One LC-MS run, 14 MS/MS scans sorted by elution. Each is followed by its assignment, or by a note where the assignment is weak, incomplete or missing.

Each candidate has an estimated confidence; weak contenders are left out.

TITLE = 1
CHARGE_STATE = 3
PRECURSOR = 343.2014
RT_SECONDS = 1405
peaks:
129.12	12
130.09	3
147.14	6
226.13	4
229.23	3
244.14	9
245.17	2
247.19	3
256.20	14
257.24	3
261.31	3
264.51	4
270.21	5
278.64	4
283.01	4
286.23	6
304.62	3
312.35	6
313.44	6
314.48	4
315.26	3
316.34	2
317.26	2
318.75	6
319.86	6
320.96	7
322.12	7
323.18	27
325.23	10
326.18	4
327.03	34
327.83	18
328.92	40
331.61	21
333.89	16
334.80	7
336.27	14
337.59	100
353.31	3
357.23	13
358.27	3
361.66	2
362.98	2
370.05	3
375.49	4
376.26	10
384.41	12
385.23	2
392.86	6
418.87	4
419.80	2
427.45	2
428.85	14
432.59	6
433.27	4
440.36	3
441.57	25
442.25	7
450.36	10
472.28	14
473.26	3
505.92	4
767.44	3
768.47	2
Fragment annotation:
147.14  y1 +K
244.14  y2 +P
357.23  y3 +L
472.28  y4 +D
428.85  y7 2+ +REV
336.27  b5 2+
441.57  b7 2+ +LP
129.12  y1-H2O
327.03  b5-H2O 2+
337.59  precursor-H2O 3+
358.27  y3 M+1
473.26  y4 M+1
Suggested sequence: (carb)-KREVDLPK [80%]; else K(carb)REVDLPK [5%]
Same sequence; the site is what is uncertain.
Protein match: Homoserine dehydrogenase (hom, P19582); Precursor neutral mass: 1026.582 Da

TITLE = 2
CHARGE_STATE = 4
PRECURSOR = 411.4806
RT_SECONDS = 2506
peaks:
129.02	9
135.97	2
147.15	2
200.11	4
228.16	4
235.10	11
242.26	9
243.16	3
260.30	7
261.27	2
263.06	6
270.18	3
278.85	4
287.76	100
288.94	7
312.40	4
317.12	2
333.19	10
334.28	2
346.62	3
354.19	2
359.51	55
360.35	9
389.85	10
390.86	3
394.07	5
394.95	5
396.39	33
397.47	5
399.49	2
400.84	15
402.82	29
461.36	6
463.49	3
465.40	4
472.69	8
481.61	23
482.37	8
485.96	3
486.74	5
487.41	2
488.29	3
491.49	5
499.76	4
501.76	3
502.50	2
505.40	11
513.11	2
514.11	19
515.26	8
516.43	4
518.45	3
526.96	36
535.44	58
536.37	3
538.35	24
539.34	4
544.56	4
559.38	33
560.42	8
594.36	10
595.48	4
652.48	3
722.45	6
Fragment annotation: nothing assigned
Suggested sequence: no peptide assigned
Precursor neutral mass: 1641.893 Da

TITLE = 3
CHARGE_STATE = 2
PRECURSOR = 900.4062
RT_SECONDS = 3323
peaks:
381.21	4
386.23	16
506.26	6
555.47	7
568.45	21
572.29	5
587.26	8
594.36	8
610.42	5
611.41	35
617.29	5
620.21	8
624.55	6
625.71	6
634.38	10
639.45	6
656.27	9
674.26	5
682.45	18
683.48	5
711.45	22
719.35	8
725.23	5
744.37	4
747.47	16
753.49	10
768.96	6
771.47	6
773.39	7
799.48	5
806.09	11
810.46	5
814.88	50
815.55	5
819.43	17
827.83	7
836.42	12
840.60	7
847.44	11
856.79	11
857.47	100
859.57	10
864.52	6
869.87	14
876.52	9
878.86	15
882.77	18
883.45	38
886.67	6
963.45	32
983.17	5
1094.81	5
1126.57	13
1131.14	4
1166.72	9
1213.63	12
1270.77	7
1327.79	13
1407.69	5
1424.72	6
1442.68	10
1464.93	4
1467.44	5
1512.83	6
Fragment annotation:
506.26  y5
634.38  y6 +Q
747.47  y7 +I
876.52  y8 +E
963.45  y9 +S
1126.57  y10 +Y
1213.63  y11 +S
1270.77  y12 +G
1327.79  y13 +G
1442.68  y14 +D
771.47  y15 2+ +V
814.88  y16 2+ +S
587.26  b6
674.26  b7 +S
617.29  y6-NH3
859.57  y8-NH3
1424.72  y14-H2O
806.09  y16-H2O 2+
656.27  b7-H2O
819.43  b8-H2O
Suggested sequence: (carb)-QSVDGGSYSEIQNSSAK [85%]
Formula: C72H114N22O32; Monoisotopic mass: 1798.7969 Da; Share of listed intensity explained: 33%; Protein match: Penicillin-binding protein 1A/1B (ponA, P39793); Precursor neutral mass: 1798.798 Da

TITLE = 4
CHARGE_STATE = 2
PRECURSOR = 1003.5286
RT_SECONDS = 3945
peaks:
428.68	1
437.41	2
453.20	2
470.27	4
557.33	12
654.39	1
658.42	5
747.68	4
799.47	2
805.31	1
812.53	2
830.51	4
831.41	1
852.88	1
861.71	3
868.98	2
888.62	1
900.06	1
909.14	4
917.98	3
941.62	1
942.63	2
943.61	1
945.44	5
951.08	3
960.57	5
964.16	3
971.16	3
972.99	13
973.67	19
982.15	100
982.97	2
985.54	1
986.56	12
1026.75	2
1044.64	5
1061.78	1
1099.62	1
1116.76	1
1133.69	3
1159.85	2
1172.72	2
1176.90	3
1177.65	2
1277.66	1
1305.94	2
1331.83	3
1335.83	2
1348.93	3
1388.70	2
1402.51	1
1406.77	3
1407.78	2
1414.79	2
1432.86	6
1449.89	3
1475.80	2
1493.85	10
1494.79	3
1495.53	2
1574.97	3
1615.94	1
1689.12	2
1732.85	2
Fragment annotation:
557.33  y5
658.42  y6 +T
830.51  y8 +TA
1172.72  y11 +KVD
1493.85  y14 +GTY
747.68  y14 2+
861.71  y16 2+ +LD
917.98  y17 2+ +L
1348.93  b12
1449.89  b13 +T
812.53  y8-H2O
909.14  y17-H2O 2+
654.39  b6-NH3
1331.83  b12-NH3
1432.86  b13-NH3
831.41  y8 M+1
1494.79  y14 M+1
Suggested sequence: (carb)-KLLDGTYKVDTATPANQK [70%]; else K(carb)LLDGTYKVDTATPANQK [20%]
Same sequence; the site is what is uncertain.
Protein match: Flagellin (hag, P02968); Precursor neutral mass: 2005.043 Da

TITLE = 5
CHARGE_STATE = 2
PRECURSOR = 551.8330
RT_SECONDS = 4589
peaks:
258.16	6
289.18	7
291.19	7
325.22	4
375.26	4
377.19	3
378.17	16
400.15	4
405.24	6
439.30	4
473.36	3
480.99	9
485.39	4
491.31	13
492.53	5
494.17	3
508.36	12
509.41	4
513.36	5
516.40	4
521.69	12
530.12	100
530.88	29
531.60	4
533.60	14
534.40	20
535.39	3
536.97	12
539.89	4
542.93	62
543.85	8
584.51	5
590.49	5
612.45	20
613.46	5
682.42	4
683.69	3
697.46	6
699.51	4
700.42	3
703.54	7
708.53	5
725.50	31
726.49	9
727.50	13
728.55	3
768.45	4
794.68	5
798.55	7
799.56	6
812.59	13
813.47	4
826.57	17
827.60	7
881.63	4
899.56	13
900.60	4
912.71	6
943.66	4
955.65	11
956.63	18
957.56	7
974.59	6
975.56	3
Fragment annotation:
291.19  y3 +SGK
378.17  y4 +S
491.31  y5 +L
703.54  y7 +LV
480.99  y9 2+ +TR
513.36  b4
612.45  b5 +V
725.50  b6 +L
812.59  b7 +S
899.56  b8 +S
956.63  b9 +G
473.36  y5-H2O
943.66  y9-NH3
708.53  b6-NH3
881.63  b8-H2O
485.39  a4
697.46  a6
542.93  precursor-H2O 2+
613.46  b5 M+1
726.49  b6 M+1
813.47  b7 M+1
900.60  b8 M+1
957.56  b9 M+1
Suggested sequence: (carb)-VTRLVLSSGK [85%]
Formula: C47H87N15O15; Monoisotopic mass: 1101.6506 Da; Share of listed intensity explained: 41%; Protein match: 2-oxoglutarate dehydrogenase E1 component (odhA, P23129); Precursor neutral mass: 1101.651 Da

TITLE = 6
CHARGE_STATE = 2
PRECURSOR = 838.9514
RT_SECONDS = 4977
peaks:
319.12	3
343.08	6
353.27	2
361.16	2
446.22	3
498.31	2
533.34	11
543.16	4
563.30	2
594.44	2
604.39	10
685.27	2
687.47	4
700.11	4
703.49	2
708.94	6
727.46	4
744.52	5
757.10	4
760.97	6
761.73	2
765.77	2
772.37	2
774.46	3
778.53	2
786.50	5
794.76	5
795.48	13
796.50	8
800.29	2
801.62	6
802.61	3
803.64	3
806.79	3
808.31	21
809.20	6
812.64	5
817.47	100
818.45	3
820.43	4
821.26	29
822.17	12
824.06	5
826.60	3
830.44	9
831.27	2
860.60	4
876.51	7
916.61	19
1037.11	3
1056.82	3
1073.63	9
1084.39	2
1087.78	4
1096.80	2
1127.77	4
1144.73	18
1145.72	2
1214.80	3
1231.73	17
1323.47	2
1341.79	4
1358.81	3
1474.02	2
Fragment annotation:
319.12  y3 +DGK
604.39  y6 +ATI
703.49  y7 +V
817.47  y8 +N
916.61  y9 +V
1087.78  y10 +K(carb)
1144.73  y11 +G
1231.73  y12 +S
708.94  y14 2+ +NA
446.22  b4
860.60  b8
1073.63  b10 +NV
1358.81  b13 +ATI
744.52  b7-NH3
1341.79  b13-NH3
533.34  b5 or y5
818.45  y8 M+1
1145.72  y11 M+1
Suggested sequence: FLNASGK(carb)VNVATIDGK [90%]
Formula: C73H121N21O24; Monoisotopic mass: 1675.8893 Da; Share of listed intensity explained: 50%; Protein match: Major biofilm matrix component (tasA, P54507); Precursor neutral mass: 1675.888 Da

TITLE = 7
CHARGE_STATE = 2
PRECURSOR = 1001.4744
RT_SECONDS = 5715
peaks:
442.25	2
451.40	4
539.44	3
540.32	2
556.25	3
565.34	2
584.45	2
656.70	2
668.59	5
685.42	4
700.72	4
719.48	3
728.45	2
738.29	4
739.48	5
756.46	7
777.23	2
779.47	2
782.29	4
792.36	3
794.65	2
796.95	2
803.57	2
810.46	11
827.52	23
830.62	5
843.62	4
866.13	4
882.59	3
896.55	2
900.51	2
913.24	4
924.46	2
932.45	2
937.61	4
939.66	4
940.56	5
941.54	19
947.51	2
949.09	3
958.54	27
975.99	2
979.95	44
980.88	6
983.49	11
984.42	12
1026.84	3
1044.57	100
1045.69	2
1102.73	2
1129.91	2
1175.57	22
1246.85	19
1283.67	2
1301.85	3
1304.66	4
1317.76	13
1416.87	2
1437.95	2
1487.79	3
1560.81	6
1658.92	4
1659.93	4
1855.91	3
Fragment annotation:
719.48  y6
947.51  y8 +DL
1044.57  y9 +P
1175.57  y10 +M
1246.85  y11 +A
1317.76  y12 +A
1560.81  y14 +NE
830.62  y15 2+ +V
442.25  b4
556.25  b5 +N
685.42  b6 +E
756.46  b7 +A
827.52  b8 +A
958.54  b9 +M
1283.67  b12 +PDL
1855.91  b17
539.44  b5-NH3
739.48  b7-NH3
810.46  b8-NH3
940.56  b9-H2O
941.54  b9-NH3
728.45  a7
1045.69  y9 M+1
Suggested sequence: (cam)-GEVVNEAAMPDLTDDQLK [65%]
Precursor neutral mass: 2000.934 Da

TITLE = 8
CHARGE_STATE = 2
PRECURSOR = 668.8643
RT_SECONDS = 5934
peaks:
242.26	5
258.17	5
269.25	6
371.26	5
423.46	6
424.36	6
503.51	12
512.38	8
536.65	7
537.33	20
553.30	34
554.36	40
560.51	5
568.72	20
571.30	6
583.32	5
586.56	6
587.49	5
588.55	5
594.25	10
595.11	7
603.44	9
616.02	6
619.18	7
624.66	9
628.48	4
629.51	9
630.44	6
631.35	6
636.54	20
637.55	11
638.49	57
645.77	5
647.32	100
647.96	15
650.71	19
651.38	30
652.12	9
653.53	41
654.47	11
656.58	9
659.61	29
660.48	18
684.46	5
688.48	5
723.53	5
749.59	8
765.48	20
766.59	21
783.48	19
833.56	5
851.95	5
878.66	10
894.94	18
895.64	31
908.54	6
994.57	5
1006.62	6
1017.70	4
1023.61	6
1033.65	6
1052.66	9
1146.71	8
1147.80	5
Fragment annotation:
269.25  y2 +HL
554.36  y4 +NK(carb)
653.53  y5 +V
766.59  y6 +L
895.64  y7 +E
1023.61  y8 +Q
512.38  y8 2+
571.30  b5
684.46  b6 +L
783.48  b7 +V
603.44  b10 2+ +NK(carb)H
537.33  y4-NH3
636.54  y5-NH3
749.59  y6-NH3
878.66  y7-NH3
1006.62  y8-NH3
503.51  y8-H2O 2+
424.36  b4-H2O
553.30  b5-H2O
765.48  b7-H2O
654.47  y5 M+1
Suggested sequence: EALQELVNK(carb)HL [85%]
Formula: C58H97N17O19; Monoisotopic mass: 1335.7147 Da; Share of listed intensity explained: 40%; Protein match: Thioredoxin (trxA, P14949); Precursor neutral mass: 1335.714 Da

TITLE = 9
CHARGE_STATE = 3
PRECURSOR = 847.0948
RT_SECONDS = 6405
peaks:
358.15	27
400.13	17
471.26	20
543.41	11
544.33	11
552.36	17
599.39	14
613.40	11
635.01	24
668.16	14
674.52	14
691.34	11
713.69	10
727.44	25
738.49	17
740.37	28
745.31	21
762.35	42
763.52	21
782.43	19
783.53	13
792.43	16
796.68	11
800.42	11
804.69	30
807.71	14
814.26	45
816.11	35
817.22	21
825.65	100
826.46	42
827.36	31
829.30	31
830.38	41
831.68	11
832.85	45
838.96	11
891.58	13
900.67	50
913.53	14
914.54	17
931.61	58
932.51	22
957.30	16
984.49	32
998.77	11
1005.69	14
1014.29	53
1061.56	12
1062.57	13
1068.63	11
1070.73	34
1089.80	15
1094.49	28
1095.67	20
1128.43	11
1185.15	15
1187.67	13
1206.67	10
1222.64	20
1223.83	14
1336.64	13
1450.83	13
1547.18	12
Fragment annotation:
814.26  y8
913.53  y9 +V
984.49  y10 +A
635.01  y13 2+ +RGA
727.44  y15 2+ +GQ
900.67  y19 2+
1014.29  y21 2+ +NI
1070.73  y22 2+ +I
400.13  b4
740.37  b7 +INI
1094.49  y12-H2O
891.58  y19-H2O 2+
957.30  y20 2+ or b20 2+
1095.67  y12-H2O M+1
Suggested sequence: (carb)-AGDIINISSTAGQRGAAVTSAYSASK [35%]
Precursor neutral mass: 2538.263 Da

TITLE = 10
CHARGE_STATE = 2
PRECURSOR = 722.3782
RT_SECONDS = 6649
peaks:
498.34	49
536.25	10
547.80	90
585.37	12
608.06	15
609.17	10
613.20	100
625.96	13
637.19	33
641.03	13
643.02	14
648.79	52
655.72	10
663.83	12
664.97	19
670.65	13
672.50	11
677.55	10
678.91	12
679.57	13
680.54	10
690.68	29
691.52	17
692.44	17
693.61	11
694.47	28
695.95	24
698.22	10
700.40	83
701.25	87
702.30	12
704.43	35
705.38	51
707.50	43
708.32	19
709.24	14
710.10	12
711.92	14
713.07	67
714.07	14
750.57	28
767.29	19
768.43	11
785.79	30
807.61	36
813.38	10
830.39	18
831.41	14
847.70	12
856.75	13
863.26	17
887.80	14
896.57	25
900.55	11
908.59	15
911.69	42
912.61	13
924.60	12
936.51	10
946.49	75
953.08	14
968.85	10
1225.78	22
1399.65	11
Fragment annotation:
536.25  y5
637.19  y6 +T
750.57  y7 +L
946.49  y9 +PV
498.34  b4
694.47  b6 +PV
807.61  b7 +L
908.59  b8 +T
547.80  b10 2+ +DA
1225.78  b11 +M
648.79  b12 2+ +A
713.07  precursor-H2O 2+
Suggested sequence: (carb)-KQVVPVLTDAMAE [70%]; else K(carb)QVVPVLTDAMAE [5%]
Same sequence; the site is what is uncertain.
Precursor neutral mass: 1442.742 Da

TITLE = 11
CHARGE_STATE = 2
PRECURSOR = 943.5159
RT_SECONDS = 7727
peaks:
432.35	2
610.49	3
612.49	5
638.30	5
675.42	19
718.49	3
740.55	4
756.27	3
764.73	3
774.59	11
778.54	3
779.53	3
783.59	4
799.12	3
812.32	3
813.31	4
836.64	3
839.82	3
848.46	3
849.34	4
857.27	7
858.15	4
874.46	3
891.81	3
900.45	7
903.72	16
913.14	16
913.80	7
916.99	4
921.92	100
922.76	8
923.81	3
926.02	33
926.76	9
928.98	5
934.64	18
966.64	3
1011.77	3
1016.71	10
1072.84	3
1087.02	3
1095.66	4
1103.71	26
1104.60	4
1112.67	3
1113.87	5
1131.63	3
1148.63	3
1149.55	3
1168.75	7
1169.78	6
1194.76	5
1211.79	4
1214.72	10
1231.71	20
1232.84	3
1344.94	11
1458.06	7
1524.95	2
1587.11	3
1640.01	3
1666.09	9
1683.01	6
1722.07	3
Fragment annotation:
432.35  y4
675.42  y7 +GSV
774.59  y8 +V
903.72  y9 +E
1016.71  y10 +L
1103.71  y11 +S
1231.71  y12 +Q
1344.94  y13 +L
1458.06  y14 +L
1587.11  y15 +E
783.59  b6
1112.67  b9 +SLE
1211.79  b10 +V
1683.01  b15
1214.72  y12-NH3
966.64  b8-NH3
1095.66  b9-NH3
1194.76  b10-NH3
1666.09  b15-NH3
1722.07  b16-H2O
934.64  precursor-H2O 2+
1104.60  y11 M+1
1232.84  y12 M+1
Suggested sequence: (carb)-KQELLQSLEVGSVLDGK [70%]; else K(carb)QELLQSLEVGSVLDGK [15%]
Same sequence; the site is what is uncertain.
Protein match: Small ribosomal subunit protein bS1 homolog (ypfD, P38494); Precursor neutral mass: 1885.017 Da

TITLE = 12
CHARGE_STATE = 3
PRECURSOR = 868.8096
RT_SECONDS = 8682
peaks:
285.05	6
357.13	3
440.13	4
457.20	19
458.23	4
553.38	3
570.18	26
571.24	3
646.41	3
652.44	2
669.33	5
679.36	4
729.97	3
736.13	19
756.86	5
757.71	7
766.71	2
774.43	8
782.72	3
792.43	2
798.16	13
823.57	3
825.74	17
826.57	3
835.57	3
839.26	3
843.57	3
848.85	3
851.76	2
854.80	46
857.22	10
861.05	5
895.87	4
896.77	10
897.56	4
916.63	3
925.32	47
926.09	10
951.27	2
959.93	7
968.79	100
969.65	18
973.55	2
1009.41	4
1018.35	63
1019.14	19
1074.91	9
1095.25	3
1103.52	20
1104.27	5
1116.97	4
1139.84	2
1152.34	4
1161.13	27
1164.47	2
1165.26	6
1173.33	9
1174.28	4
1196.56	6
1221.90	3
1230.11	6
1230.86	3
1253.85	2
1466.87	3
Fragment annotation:
1253.85  y11
756.86  y14 2+ +STA
825.74  y15 2+ +H
861.05  y16 2+ +A
896.77  y17 2+ +A
925.32  y18 2+ +G
968.79  y19 2+ +S
1018.35  y20 2+ +V
1074.91  y21 2+ +L
1103.52  y22 2+ +G
736.13  y22 3+
1161.13  y23 2+ +D
798.16  y24 3+ +A
285.05  b3 +(carb)-GLA
457.20  b5 +DG
570.18  b6 +L
669.33  b7 +V
1173.33  b24 2+
458.23  b5 M+1
571.24  b6 M+1
Suggested sequence: (carb)-GLADGLVSGAAHSTADTVRPALQIIK [85%]
Formula: C112H190N34O37; Monoisotopic mass: 2603.4031 Da; Share of listed intensity explained: 63%; Protein match: Phosphate acetyltransferase (pta, P39646); Precursor neutral mass: 2603.407 Da

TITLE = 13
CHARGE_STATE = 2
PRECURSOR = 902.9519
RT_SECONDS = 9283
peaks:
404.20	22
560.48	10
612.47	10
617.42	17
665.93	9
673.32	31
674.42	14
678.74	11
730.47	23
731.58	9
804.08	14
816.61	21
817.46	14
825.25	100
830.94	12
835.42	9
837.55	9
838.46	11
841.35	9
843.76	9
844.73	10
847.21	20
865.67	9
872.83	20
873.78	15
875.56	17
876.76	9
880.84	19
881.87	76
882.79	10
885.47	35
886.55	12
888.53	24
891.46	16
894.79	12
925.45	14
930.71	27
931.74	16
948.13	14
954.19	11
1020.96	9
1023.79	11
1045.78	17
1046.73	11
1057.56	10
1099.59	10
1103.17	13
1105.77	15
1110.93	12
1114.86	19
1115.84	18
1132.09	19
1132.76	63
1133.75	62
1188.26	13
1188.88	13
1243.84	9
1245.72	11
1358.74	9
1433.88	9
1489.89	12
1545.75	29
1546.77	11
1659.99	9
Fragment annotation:
617.42  y5
730.47  y6 +L
843.76  y7 +I
930.71  y8 +S
1045.78  y9 +D
1132.76  y10 +S
1245.72  y11 +I
825.25  y14 2+ +C(cam)DQ
560.48  b4
673.32  b5 +I
875.56  b7 +SD
1545.75  b13
1057.56  b9-H2O
404.20  a3
674.42  b5 M+1
731.58  y6 M+1
876.76  b7 M+1
931.74  y8 M+1
1046.73  y9 M+1
1546.77  b13 M+1
Suggested sequence: (carb)-IC(cam)DQISDSILDEILK [85%]
Formula: C76H129N19O29S; Monoisotopic mass: 1803.8924 Da; Share of listed intensity explained: 39%; Protein match: S-adenosylmethionine synthase (metK, P54419); Precursor neutral mass: 1803.889 Da

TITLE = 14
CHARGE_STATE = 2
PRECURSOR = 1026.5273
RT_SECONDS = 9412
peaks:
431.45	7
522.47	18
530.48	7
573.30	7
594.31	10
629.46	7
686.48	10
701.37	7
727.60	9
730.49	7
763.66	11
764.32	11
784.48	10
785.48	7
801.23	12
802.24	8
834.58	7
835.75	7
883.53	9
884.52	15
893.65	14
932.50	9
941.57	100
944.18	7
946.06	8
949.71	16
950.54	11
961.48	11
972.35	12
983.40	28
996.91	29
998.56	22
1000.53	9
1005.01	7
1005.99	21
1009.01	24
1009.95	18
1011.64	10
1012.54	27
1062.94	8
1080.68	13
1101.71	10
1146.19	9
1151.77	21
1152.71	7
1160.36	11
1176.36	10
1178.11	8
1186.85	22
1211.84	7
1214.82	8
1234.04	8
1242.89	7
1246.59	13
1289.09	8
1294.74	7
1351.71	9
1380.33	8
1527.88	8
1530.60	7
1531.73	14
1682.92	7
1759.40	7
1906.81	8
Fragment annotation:
522.47  y4
763.66  y7 +GIA
949.71  y9 +GE
1080.68  y10 +M
1151.77  y11 +A
1351.71  y13 +TV
701.37  b6
784.48  b7-H2O
883.53  b8-H2O
884.52  b8-NH3
950.54  y9 M+1
1152.71  y11 M+1
Suggested sequence: (carb)-QPYGIVTVAMGEGIADLFK [40%]
Precursor neutral mass: 2051.040 Da

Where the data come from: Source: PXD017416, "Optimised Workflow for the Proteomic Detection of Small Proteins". Sample source (organism): Bacillus subtilis subsp. subtilis str. 168. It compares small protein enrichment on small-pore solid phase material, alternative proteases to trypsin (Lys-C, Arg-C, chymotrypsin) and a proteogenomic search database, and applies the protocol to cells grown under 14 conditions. Sample details: strain: 168 trp+; material: cells; extract: Lys-C digest; method: LTQ Orbitrap Elite, CID. Digestion enzyme: trypsin. The fragments were produced by CID. Expect fragment mass errors of up to 0.5 m/z.